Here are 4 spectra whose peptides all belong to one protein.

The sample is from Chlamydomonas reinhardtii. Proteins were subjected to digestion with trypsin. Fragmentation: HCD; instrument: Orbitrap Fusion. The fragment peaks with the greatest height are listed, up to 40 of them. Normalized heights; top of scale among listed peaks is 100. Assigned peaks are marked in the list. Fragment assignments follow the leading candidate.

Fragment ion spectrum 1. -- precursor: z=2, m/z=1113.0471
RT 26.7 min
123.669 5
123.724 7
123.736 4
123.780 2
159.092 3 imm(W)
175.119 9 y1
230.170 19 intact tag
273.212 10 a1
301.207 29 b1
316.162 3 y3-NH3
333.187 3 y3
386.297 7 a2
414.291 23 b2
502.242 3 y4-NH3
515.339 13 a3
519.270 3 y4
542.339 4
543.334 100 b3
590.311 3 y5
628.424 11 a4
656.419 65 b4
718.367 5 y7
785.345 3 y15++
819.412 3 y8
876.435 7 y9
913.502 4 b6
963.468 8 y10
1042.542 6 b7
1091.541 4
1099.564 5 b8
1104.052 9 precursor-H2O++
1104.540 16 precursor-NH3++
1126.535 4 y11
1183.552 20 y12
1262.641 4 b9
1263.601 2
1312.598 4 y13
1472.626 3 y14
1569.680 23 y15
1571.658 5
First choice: (+229.16)-ALELPC(+57.02)EGYSGTGAAWSAR
Estimated confidence: high, 99%

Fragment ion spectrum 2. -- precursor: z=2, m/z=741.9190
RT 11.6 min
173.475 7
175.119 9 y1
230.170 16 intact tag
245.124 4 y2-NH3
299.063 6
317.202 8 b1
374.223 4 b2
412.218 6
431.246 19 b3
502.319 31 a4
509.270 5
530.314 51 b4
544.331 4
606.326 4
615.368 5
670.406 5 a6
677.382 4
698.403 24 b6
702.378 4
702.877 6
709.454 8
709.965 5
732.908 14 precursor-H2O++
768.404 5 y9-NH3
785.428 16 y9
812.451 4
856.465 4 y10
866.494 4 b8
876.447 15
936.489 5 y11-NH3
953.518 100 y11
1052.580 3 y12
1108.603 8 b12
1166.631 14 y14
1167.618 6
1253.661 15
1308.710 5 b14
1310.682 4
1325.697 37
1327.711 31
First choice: (+229.16)-SGGVPAPAGGGAISR
Estimated confidence: high, 99%

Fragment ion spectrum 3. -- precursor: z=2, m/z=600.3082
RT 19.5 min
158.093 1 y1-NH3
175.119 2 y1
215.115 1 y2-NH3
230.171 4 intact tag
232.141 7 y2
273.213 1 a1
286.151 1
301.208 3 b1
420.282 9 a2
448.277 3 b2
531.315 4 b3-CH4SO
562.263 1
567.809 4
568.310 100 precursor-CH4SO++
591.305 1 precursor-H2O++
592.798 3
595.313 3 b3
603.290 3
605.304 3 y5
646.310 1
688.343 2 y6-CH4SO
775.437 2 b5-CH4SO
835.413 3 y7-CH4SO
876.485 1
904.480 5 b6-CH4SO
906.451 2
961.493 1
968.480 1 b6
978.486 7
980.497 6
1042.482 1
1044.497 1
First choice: (+229.16)-AFM(+15.99)PFEGR
Estimated confidence: high, 99%

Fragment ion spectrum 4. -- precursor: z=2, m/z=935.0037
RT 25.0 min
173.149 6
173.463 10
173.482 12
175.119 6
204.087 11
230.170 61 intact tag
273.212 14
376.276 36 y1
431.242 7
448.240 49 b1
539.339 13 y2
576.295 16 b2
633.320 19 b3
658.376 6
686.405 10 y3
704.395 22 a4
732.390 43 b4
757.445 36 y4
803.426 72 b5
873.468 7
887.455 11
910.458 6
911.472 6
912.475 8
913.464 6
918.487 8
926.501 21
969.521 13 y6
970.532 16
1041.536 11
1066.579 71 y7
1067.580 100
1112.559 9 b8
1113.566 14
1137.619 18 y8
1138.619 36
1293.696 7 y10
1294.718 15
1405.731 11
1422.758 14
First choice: (+229.16)-W(+31.99)QGVAPPDAFYK(+229.16)
Estimated confidence: fairly high, 90%

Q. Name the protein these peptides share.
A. Peptidase M11 gametolysin domain-containing protein (CHLRE_05g232600v5, A0A2K3DRV8).

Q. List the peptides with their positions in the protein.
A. AFMPFEGR (8-15), WQGVAPPDAFYK (49-60), SGGVPAPAGGGAISR (188-202), ALELPCEGYSGTGAAWSAR (209-227).

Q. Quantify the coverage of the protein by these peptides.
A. 10%, that is 54 of 554 residues.